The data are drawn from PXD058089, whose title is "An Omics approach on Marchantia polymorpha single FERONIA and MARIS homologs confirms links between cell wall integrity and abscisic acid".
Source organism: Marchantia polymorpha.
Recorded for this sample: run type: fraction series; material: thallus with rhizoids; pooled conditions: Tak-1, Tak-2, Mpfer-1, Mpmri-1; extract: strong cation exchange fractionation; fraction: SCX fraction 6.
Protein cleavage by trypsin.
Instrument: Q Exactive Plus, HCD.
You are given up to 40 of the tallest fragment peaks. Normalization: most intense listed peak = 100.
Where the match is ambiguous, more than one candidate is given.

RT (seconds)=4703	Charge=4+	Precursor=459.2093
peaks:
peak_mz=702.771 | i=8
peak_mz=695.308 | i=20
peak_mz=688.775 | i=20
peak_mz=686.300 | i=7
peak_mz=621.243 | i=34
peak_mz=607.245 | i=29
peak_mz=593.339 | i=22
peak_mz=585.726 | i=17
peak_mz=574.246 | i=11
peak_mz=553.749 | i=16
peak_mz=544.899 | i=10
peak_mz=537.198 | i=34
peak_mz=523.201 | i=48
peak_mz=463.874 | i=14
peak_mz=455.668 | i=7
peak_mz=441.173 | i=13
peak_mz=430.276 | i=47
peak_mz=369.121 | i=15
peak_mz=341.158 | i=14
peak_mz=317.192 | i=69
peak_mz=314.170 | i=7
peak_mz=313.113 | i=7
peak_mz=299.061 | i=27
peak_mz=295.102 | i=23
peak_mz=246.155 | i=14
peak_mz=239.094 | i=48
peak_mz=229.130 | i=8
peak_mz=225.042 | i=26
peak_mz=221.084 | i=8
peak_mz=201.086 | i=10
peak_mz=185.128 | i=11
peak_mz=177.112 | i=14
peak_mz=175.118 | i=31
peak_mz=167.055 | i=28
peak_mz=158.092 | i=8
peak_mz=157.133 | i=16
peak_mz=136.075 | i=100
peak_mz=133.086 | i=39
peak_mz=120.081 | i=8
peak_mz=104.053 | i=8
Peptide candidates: {"LAEMPADSGYPAYLAAR with a calcium ion in place of two protons (+37.947 Da) (unlocalised)": "high"}
Observed mass: 1832.808 Da
Labelled peaks: 175.12 y1, 246.16 y2, 317.19 y3, 430.28 y4, 593.34 y5, 695.31 y13(2+), 185.13 b2, 314.17 b3, 158.09 y1-17, 229.13 y2-17, 686.30 y13-18(2+), 157.13 a2, 201.09 AE internal, 104.05 imm M, 136.08 imm Y